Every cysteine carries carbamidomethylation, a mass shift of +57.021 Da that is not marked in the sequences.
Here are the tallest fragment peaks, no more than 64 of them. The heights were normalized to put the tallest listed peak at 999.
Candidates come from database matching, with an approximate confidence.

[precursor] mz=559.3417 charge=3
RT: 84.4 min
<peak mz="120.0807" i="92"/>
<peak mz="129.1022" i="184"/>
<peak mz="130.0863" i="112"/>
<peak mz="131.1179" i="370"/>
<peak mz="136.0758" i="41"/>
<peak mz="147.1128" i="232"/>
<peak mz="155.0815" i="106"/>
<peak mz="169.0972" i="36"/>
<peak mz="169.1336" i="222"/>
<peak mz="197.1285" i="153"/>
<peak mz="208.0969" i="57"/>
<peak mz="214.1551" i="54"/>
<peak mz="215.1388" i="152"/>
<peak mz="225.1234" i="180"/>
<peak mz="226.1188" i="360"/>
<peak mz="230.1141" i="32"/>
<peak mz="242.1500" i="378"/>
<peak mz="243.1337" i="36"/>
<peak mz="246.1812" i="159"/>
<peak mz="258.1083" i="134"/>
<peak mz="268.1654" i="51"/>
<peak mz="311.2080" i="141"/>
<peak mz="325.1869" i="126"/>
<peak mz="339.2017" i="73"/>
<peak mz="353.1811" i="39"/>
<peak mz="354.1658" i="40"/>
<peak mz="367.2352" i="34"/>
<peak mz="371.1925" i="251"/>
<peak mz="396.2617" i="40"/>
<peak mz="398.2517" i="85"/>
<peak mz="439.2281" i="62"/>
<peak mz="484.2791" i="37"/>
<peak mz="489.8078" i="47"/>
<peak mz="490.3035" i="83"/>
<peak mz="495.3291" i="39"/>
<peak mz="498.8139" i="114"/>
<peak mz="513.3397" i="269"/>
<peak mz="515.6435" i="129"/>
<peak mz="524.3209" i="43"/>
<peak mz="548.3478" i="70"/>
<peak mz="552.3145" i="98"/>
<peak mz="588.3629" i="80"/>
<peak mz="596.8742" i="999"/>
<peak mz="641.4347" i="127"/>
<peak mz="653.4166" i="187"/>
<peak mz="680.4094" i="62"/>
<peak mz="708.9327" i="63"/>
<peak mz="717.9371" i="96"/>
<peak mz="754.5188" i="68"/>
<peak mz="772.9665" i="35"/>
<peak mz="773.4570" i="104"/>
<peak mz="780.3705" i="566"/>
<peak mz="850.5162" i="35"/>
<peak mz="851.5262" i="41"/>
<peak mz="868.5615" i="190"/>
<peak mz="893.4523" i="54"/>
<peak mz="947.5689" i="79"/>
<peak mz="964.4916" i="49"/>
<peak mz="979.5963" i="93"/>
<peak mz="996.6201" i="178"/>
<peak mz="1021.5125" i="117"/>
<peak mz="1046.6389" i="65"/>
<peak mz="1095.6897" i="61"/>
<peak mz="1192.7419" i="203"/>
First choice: IQELPVQNLKPAVVK - 99%
Modifications: none
Chemical formula: C77H134N20O21
Precursor mass error: +0.0 ppm
Share of listed intensity explained: 70%
Cleavages seen: 11 of 14
Specificity: one end was not made by the enzyme
Order taken from the database: I1-Q2, P11-V13
Fragment annotation: 596.8742: y11^2, 242.1500: b2, 513.3397: y5, 371.1925: b3, 147.1128: y1, 169.1336: int(PV-CO), 1192.7419: y11, 868.5615: y8, 653.4166: y12^2, 129.1022: y1-H2O, 225.1234: b2-NH3, 996.6201: y9, 246.1812: y2, 197.1285: int(PV), 215.1388: int(EL-CO), 258.1083: int(QE), 641.4347: y6, 325.1869: int(PVQ), 498.8139: y9^2, 130.0863: y1-NH3, 773.4570: y14-NH3^2, 552.3145: int(PVQNL), 717.9371: y13^2, 979.5963: y9-NH3, 490.3035: y9-NH3^2, 588.3629: y11-NH3^2, 548.3478: y10^2, 754.5188: y7, 708.9327: y13-H2O^2, 680.4094: int(PVQNLK), 439.2281: int(PVQN), 1095.6897: y10, 214.1551: a2, 268.1654: int(PAV), 354.1658: b3-NH3, 396.2617: int(KPAV), 353.1811: b3-H2O, 484.2791: b4, 169.0972: int(PA), 243.1337: int(EL), 772.9665: y14-H2O^2, 367.2352: int(PAVV), 230.1141: int(QE-CO)

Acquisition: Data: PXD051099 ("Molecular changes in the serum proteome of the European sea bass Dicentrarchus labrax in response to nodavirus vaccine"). organism=Dicentrarchus labrax. Experimental condition: material: blood serum. Digested with trypsin. The measurements were made on Orbitrap Exploris 480.